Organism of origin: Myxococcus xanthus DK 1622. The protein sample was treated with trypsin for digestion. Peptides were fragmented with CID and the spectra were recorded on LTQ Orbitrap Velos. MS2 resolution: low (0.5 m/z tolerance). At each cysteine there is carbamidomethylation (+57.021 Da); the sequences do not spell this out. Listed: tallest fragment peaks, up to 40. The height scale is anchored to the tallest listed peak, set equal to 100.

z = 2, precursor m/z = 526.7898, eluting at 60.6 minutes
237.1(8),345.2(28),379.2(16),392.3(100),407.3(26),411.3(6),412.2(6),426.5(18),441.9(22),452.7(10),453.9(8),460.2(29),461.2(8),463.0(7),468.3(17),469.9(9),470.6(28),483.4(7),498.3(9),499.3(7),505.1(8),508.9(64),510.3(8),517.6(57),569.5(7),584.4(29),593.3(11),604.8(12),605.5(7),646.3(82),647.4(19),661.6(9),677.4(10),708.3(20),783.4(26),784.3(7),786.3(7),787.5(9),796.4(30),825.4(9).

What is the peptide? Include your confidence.
LGVHWDVAR
Probability: 90%
Other candidates: nothing close

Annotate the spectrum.
y3 345.2, a4 379.2, y6++ 392.3, b4 407.3, y7++ 441.9, y4 460.2, y4 isotope 461.2, precursor-H2O++ 517.6, b5 593.3, y5 646.3, y5 isotope 647.4, b6 708.3, y6 783.4, y6 isotope 784.3

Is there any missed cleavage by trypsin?
The peptide contains none.

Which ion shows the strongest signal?
The signal at m/z 392.3 is annotated y6++: the last 6 residues (HWDVAR), charge 2+.

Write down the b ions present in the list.
b4, b5 and b6.